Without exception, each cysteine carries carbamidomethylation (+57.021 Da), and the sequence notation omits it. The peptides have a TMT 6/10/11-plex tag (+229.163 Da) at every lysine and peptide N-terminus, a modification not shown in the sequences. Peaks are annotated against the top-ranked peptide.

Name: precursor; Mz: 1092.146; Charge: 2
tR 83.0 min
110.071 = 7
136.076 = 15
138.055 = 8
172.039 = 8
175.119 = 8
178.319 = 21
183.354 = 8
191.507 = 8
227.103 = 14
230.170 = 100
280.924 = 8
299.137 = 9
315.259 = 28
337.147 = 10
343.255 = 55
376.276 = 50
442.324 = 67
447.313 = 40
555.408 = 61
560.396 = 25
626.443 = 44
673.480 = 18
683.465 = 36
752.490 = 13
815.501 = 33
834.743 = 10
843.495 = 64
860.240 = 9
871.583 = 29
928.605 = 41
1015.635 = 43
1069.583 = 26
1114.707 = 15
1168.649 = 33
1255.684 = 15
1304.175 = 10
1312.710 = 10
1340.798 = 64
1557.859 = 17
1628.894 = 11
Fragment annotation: 227.103 -> int. PE, 230.170 -> tag ion, 315.259 -> a1, 343.255 -> b1, 376.276 -> y1, 442.324 -> b2, 447.313 -> y2, 555.408 -> b3, 560.396 -> y3, 626.443 -> b4, 673.480 -> y4, 683.465 -> b5, 815.501 -> a6, 843.495 -> b6, 871.583 -> y6, 928.605 -> y7, 1015.635 -> y8, 1069.583 -> b8, 1114.707 -> y9, 1168.649 -> b9, 1255.684 -> b10, 1312.710 -> b11, 1340.798 -> y11, 1557.859 -> y13, 1628.894 -> y14
Rank 1: IVLAGCPEVSGPTLLAK
P(correct): 0.99
Intensity explained: 86%; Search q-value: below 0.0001; Protein's organism: Homo sapiens; Precursor neutral mass: 2182.277 Da; Order taken from the database: P7-E8, P12-T13

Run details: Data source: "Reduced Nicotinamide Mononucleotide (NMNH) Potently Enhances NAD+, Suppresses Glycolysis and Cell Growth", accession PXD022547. The sample is from Homo sapiens. Recorded for this sample: material: cultured cells. The enzyme used for digestion was trypsin. Measured on Orbitrap Fusion Lumos (HCD).